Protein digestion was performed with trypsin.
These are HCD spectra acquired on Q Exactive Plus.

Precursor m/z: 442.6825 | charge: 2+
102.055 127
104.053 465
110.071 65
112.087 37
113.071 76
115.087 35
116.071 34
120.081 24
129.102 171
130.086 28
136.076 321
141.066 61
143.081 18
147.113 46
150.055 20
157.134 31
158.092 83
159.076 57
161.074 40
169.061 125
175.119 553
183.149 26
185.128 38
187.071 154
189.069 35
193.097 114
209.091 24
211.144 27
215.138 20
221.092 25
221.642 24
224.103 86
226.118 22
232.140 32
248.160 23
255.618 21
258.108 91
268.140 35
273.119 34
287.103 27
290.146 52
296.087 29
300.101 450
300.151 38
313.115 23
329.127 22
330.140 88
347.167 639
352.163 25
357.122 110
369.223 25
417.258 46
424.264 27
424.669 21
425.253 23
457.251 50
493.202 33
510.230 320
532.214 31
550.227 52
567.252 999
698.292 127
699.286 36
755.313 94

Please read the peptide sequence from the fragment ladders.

The precursor sits at m/z 442.6825 with charge 2+, so the neutral mass is 883.350 Da.

The y ladder begins at 19.018 (water plus a proton) and is read from the C-terminus:
y1 175.119: +156.101 = R
y2 290.146: +115.027 = D
y3 347.167: +57.021 = G
y4 510.230: +163.063 = Y
y5 567.252: +57.022 = G
y6 698.292: +131.040 = M
y7 755.313: +57.021 = G
MH+ exceeds the last y ion by 129.04, corresponding to E

Result: EGMGYGDR, 883.349 Da (calculated).

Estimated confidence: confident
Peak annotations: [(102.055, "a1"), (104.053, "imm M"), (112.087, "imm R-NH3"), (136.076, "imm Y"), (158.092, "y1-NH3"), (159.076, "a2"), (161.074, "internal GM-CO"), (169.061, "b2-H2O"), (175.119, "y1"), (187.071, "b2"), (189.069, "internal GM"), (193.097, "internal GY-CO"), (221.092, "internal GY"), (255.618, "y4(2+)"), (273.119, "y2-NH3"), (290.146, "y2"), (300.101, "b3-H2O"), (330.140, "y3-NH3"), (347.167, "y3"), (357.122, "b4-H2O"), (493.202, "y4-NH3"), (510.230, "y4"), (550.227, "y5-NH3"), (567.252, "y5"), (698.292, "y6"), (755.313, "y7")]